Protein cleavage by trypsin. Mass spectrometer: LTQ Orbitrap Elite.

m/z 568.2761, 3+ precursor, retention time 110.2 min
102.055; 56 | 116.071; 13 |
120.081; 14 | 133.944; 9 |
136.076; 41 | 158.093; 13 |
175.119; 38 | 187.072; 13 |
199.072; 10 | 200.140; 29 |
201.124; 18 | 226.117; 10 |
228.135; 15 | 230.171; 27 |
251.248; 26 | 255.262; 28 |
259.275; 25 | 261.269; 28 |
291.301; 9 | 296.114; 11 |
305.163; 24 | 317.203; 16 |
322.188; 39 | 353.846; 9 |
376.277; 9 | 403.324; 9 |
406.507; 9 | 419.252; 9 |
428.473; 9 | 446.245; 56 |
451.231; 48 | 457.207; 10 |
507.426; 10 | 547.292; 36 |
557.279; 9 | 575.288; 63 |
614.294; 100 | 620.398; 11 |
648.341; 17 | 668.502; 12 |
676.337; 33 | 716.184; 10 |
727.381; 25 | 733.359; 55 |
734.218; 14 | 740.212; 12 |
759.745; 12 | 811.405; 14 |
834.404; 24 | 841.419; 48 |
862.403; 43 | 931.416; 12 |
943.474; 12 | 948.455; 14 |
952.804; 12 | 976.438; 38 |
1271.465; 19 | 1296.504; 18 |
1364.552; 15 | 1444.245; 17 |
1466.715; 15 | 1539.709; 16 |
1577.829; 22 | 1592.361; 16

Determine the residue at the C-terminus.
It is arginine (R).

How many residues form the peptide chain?
Peptide length = 12 residues.

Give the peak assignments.
y1 = 175.119, y2 = 322.188, y3 = 451.231, y3++ = 226.117, y4 = 614.294, y5 = 727.381, y6 = 841.419, b1 = 317.203, b2 = 446.245, b3 = 575.288, b4 = 676.337, b5 = 733.359, b6 = 862.403, b7 = 976.438, y1-NH3 = 158.093, y2-NH3 = 305.163, b3-H2O = 557.279, a3 = 547.292, a4 = 648.341, a6 = 834.404, GE internal = 187.072, NL-CO internal = 200.140, NL internal = 228.135, immonium E = 102.055, immonium F = 120.081, immonium Y = 136.076, cleaved tag = 230.171

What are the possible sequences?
{"[+229.1629]-SEETGENLYEFR": "99%"}